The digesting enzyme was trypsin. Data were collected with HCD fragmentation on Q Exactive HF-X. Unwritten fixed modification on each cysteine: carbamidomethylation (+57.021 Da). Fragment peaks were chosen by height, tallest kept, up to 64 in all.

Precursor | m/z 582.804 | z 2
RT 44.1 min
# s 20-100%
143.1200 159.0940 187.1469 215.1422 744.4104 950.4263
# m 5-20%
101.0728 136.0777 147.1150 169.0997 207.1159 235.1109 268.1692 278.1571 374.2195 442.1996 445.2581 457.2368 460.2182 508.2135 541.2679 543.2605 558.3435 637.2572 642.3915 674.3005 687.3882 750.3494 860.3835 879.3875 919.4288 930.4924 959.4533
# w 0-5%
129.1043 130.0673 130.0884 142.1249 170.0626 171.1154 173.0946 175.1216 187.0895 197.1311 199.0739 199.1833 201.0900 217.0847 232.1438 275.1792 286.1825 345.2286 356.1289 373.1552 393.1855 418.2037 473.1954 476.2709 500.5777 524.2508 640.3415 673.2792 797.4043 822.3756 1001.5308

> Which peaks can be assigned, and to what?
101.0728 -> immonium Q; 136.0777 -> immonium Y; 159.0940 -> immonium W; 175.1216 -> y(1); 207.1159 -> a(2); 235.1109 -> b(2); 373.1552 -> internal-WGE; 374.2195 -> y(3); 445.2581 -> y(4); 457.2368 -> y(8)-NH3^2; 558.3435 -> y(5); 687.3882 -> y(6); 744.4104 -> y(7); 930.4924 -> y(8); 1001.5308 -> y(9)

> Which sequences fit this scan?
YAWGEIAAQR (99%)
Apparently also in the isolation window: TIAELEDDMK [z=2] - 147.1150 -> y(1); 215.1422 -> b(2); 278.1571 -> y(2); 286.1825 -> b(3); 393.1855 -> y(3); 508.2135 -> y(4); 637.2572 -> y(5); 750.3494 -> y(6); 879.3875 -> y(7); 950.4263 -> y(8)